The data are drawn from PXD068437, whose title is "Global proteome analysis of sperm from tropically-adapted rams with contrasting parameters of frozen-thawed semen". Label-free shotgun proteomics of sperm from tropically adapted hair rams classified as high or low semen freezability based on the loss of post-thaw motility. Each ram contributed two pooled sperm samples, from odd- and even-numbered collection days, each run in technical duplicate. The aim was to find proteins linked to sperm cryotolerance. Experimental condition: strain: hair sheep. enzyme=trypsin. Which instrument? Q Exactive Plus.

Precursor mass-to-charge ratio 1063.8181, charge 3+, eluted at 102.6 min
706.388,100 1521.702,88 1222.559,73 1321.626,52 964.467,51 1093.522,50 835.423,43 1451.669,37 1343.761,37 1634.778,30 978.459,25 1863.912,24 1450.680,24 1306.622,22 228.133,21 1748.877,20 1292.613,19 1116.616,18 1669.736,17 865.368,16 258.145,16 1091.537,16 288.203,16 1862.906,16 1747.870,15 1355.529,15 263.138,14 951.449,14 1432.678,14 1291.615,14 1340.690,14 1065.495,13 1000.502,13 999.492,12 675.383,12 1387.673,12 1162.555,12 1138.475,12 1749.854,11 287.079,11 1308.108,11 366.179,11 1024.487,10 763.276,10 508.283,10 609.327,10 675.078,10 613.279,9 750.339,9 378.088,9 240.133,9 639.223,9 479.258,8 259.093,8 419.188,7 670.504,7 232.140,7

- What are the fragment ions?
  - y2+ +IR, 288.203
- y4+ +GY, 508.283
- y5+ +T, 609.327
- y6+ +P, 706.388
- y7+ +E, 835.423
- y8+ +E, 964.467
- y9+ +E, 1093.522
- y10+ +E, 1222.559
- y11+ +V, 1321.626
- y12+ +E, 1450.680
- y13+ +A, 1521.702
- y14+ +I, 1634.778
- y15+ +L, 1747.870
- y16+ +D, 1862.906
- y17++ +H, 1000.502
- y23++, 1306.622
- b3+ +SLG, 258.145
- y12-H2O+, 1432.678
- b3-H2O+, 240.133
- int. EE, 259.093
- int. LHD, 366.179
- int. GC[Carbamidomethyl]C[Carbamidomethyl], 378.088
- int. LHDL, 479.258
- int. PSEGEL, 613.279
- y15+ iso1, 1748.877
- y16+ iso1, 1863.912

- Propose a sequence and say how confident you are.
  SLGC[Carbamidomethyl]C[Carbamidomethyl]PSEGELHDLIAEVEEEEPTGYIR
Probability correct: 0.99

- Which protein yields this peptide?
  EF-hand domain-containing protein (JEQ12_003625, A0A835ZUQ6), residues 47 to 74 (other genes whose proteins hold it: 1).